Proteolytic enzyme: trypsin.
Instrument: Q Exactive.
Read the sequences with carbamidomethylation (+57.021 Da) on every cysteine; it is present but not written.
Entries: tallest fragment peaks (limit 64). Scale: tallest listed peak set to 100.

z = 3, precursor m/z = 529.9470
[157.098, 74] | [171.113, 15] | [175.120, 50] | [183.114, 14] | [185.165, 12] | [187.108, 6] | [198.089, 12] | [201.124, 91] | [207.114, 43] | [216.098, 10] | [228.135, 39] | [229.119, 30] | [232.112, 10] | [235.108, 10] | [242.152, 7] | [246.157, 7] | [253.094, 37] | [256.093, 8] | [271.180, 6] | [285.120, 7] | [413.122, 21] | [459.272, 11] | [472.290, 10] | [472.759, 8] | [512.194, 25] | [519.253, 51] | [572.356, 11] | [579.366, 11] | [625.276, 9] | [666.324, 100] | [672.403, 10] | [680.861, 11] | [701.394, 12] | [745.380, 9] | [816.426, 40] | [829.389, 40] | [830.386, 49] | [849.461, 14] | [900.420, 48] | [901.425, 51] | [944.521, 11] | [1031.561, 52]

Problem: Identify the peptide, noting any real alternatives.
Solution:
1. VEGSALSKDEINVAR - 99%

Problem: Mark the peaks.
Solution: {"y1": 175.12, "internal GSA-18": 198.09, "a2": 201.12, "internal GSA": 216.10, "b2": 229.12, "y2": 246.16, "y4": 459.27, "y8^2+": 472.76, "y5": 572.36, "y6": 701.39, "y7": 816.43, "y8": 944.52, "y9": 1031.56}